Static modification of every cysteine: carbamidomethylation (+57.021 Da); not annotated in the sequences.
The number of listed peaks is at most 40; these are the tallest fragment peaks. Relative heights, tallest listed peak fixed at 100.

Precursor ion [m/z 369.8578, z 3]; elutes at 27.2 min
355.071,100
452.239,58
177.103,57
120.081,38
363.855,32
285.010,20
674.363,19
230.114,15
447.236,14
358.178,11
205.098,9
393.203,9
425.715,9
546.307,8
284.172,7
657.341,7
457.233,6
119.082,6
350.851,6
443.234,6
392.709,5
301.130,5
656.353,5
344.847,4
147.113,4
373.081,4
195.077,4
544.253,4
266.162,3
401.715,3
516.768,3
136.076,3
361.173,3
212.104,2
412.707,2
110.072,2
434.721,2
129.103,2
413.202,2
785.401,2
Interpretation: GFTQQVYHK, firm, 99%
Calculated monoisotopic mass: 1106.5509 Da
Matched intensity: 63%
Protein match: La-related protein 1B (LARP1B, Q659C4)
Order taken from the database: none
Peaks accounted for: 110.072 is immonium H, 120.081 is immonium F, 129.103 is y1-H2O, 136.076 is immonium Y, 147.113 is y1, 177.103 is a2, 205.098 is b2, 212.104 is int TQ-H2O, 230.114 is int TQ, 266.162 is y2-H2O, 284.172 is y2, 301.130 is int YH, 350.851 is y8^3, 363.855 is precursor-H2O^3, 393.203 is y6-NH3^2, 401.715 is y6^2, 443.234 is y7-H2O^2, 447.236 is y3, 452.239 is y7^2, 516.768 is y8-H2O^2, 544.253 is b5-H2O, 546.307 is y4, 657.341 is y5-NH3, 674.363 is y5, 785.401 is y6-NH3

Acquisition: Derived from Homo sapiens. Ion dissociation was performed by HCD.